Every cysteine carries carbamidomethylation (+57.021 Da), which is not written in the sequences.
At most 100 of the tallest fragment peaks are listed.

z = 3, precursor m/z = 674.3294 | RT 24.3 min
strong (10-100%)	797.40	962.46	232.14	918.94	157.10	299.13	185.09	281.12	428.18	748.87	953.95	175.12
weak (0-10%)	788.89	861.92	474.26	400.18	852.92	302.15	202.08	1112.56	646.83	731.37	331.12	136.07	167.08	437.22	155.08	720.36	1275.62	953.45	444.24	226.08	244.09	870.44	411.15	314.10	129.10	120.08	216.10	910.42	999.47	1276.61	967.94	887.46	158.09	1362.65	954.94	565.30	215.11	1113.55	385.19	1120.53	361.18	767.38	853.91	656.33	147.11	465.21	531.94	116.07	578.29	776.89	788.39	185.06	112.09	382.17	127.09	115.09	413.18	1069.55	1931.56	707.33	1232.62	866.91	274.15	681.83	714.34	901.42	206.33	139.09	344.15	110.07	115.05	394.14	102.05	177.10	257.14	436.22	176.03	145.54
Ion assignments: 175.12 y1 +R | 232.14 y2 +G | 361.18 y3 +E | 474.26 y4 +L | 731.37 y6 +QE | 887.46 y7 +R | 444.24 y7^2+ | 565.30 y9^2+ +LE | 646.83 y10^2+ +Y | 720.36 y11^2+ +F | 748.87 y12^2+ +G | 797.40 y13^2+ +P | 861.92 y14^2+ +E | 918.94 y15^2+ +N | 962.46 y16^2+ +S | 185.09 b2 +PS | 299.13 b3 +N | 428.18 b4 +E | 158.09 y1-NH3 | 215.11 y2-NH3 | 344.15 y3-NH3 | 714.34 y6-NH3 | 870.44 y7-NH3 | 999.47 y8-NH3 | 1112.56 y9-NH3 | 1275.62 y10-NH3 | 788.39 y13-H2O^2+ | 788.89 y13-NH3^2+ | 852.92 y14-H2O^2+ | 910.42 y15-NH3^2+ | 953.45 y16-H2O^2+ | 953.95 y16-NH3^2+ | 167.08 b2-H2O | 281.12 b3-H2O | 411.15 b4-NH3 | 157.10 a2 | 400.18 a4 | 127.09 int(PG-CO) | 155.08 int(PG) | 202.08 int(SN) | 216.10 int(NE-CO) | 226.08 int(NE-H2O) | 244.09 int(NE) | 302.15 int(PGF) | 331.12 int(SNE) | 465.21 int(PGFY) | 578.29 int(PGFYL) | 707.33 int(PGFYLE) | 102.05 E immonium | 112.09 R-NH3 immonium | 120.08 F immonium | 136.07 Y immonium
ID: PSNEPGFYLERQELEGR (0.99)
Formula: C88H133N25O30
Calculated monoisotopic mass: 2019.9650 Da
Protein: Multifunctional fusion protein (rbcS, A0T0E2)

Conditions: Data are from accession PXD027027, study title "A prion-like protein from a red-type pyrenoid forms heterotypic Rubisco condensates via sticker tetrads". Organism of origin: Phaeodactylum tricornutum CCAP 1055/1. Recorded for this sample: strain: CCAP 1055/1; material: cells, soluble lysate fraction; extract: anti-Rubisco co-immunoprecipitation; treatment: DSP crosslinking. Protease used: trypsin. The mass spectrometer used was Q Exactive, with HCD as the fragmentation method.